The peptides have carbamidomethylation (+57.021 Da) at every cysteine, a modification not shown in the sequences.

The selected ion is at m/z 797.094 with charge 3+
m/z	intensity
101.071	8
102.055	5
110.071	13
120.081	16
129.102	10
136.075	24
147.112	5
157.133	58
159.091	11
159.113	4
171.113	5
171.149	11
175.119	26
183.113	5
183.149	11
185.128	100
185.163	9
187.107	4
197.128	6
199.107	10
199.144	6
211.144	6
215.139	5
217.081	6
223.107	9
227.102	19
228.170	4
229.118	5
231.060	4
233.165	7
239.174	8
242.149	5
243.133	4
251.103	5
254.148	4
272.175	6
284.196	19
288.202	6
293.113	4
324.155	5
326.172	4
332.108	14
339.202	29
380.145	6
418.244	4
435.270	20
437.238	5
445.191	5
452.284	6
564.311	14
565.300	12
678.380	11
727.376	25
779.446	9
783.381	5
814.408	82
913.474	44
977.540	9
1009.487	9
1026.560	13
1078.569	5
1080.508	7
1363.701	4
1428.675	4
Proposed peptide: AIVPEPLQITDDALVSYEFIR
Chance of being right: 99%
Next best: none
Modified residues: none
Formula: C110H173N25O34
Bonds covered: 10 of 20
Peak annotations: 175.12 is y1, 288.20 is y2, 435.27 is y3, 564.31 is y4, 727.38 is y5, 814.41 is y6, 913.47 is y7, 1026.56 is y8, 185.13 is b2, 284.20 is b3, 1363.70 is b13, 418.24 is y3-NH3, 157.13 is a2, 159.11 is internal-VS-CO, 183.15 is internal-PL-CO, 187.11 is internal-VS, 197.13 is internal-VP, 199.11 is internal-PE-CO, 211.14 is internal-PL, 215.14 is internal-IT, 217.08 is internal-TD, 223.11 is internal-SY-CO, 227.10 is internal-PE, 231.06 is internal-DD, 242.15 is internal-LQ, 251.10 is internal-SY, 293.11 is internal-YE, 324.16 is internal-PEP, 326.17 is internal-VPE, 332.11 is internal-TDD, 339.20 is internal-PLQ, 380.15 is internal-SYE, 437.24 is internal-PEPL, 445.19 is internal-ITDD, 452.28 is internal-PLQI, 565.30 is internal-PEPLQ, 678.38 is internal-PEPLQI, 101.07 is immonium Q, 102.06 is immonium E, 120.08 is immonium F, 136.08 is immonium Y

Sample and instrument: Proteolysis: trypsin. Spectra from Q Exactive, fragmentation method HCD.